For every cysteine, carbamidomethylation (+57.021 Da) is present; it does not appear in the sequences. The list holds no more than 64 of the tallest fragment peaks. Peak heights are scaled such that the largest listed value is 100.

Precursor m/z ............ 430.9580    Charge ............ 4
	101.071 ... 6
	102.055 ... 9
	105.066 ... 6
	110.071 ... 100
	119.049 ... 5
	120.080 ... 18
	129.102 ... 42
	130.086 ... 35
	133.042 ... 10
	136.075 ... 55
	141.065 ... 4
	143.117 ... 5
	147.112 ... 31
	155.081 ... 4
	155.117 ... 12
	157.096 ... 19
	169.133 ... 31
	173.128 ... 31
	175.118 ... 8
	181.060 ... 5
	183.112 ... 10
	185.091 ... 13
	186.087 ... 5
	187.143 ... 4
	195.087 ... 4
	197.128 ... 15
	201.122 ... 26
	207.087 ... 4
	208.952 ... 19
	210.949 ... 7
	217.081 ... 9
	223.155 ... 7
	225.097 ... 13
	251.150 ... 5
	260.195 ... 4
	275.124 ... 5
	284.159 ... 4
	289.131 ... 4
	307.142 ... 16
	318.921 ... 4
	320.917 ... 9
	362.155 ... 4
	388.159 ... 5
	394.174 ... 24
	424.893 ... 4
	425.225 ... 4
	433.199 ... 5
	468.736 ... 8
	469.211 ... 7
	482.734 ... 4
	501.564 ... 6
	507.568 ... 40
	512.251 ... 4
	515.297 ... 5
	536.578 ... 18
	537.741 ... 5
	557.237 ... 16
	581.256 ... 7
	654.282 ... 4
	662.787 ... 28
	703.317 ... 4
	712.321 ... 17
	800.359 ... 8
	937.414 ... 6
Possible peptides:
#1 ISPVYSHHSGVYSCK: 99%
Theoretical neutral mass: 1719.8039 Da; Intensity explained: 76%; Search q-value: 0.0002; Source protein: Prion-like-, putative (Bma-ketn-1, A0A4E9FQM8); Species: Brugia malayi; Precursor neutral mass: 1719.803 Da
Peak identities: {"110.071": "Imm-H", "129.102": "y1-18", "130.086": "y1-17", "133.042": "Imm-C(cam)", "136.075": "Imm-Y", "147.112": "y1", "157.096": "internal-GV", "169.133": "internal-PV-28", "173.128": "a2", "183.112": "b2-18", "185.091": "internal-SP", "197.128": "internal-PV", "201.122": "b2", "207.087": "internal-SH-18", "225.097": "internal-SH", "275.124": "internal-HH", "284.159": "internal-SPV", "289.131": "y2-18", "307.142": "y2", "362.155": "internal-SHH", "388.159": "internal-YSH", "394.174": "y3", "469.211": "y8(2+)", "507.568": "y13(3+)", "536.578": "y14(3+)", "537.741": "y9(2+)", "557.237": "y4", "581.256": "y10(2+)", "662.787": "y11(2+)", "703.317": "y12-18(2+)", "712.321": "y12(2+)", "800.359": "y7", "937.414": "y8"}

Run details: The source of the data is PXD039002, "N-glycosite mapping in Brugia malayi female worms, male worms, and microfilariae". Material from Brugia malayi was analysed. The sample: material: whole worms; time: adult male; treatment: PNGase F deglycosylation in 18O water; extract: total tryptic peptides (no enrichment). The protease used was trypsin. Measurements were performed with Q Exactive as the instrument.